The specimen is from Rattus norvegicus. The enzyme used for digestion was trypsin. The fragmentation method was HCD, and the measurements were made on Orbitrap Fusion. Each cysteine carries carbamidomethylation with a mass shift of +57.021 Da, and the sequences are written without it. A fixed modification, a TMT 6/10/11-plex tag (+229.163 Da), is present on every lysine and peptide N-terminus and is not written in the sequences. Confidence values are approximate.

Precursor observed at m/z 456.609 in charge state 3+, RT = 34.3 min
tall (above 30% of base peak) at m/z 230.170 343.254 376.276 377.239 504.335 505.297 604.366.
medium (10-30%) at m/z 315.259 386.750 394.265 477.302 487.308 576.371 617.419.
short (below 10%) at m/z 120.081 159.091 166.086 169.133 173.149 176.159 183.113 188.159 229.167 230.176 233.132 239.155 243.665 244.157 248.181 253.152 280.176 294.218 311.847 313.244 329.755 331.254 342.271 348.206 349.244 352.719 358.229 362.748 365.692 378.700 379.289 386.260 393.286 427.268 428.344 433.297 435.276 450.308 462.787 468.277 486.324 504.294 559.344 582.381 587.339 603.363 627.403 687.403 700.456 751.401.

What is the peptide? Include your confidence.
FQVM[+15.9949]IQK, secure, 99%

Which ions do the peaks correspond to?
b2 at 505.297, cleaved tag at 230.170, b3 at 604.366, y1 at 376.276, y2 at 504.335, b1 at 377.239, y2-NH3 at 487.308, y3 at 617.419, a3 at 576.371, a2 at 477.302, b4-CH4SO at 687.403, a1 at 349.244, b4 at 751.401, y2-H2O at 486.324, y4-CH4SO at 700.456, y2-NH3²⁺ at 244.157, immonium F at 120.081, b3-NH3 at 587.339, prec-CH4SO³⁺ at 435.276

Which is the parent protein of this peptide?
Trafficking protein particle complex subunit 6B (Trappc6b, D3ZES2), residues 151 to 157.

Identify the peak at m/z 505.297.
That's b2 at m/z 505.297, in other words the first 2 residues (FQ), charge 1+.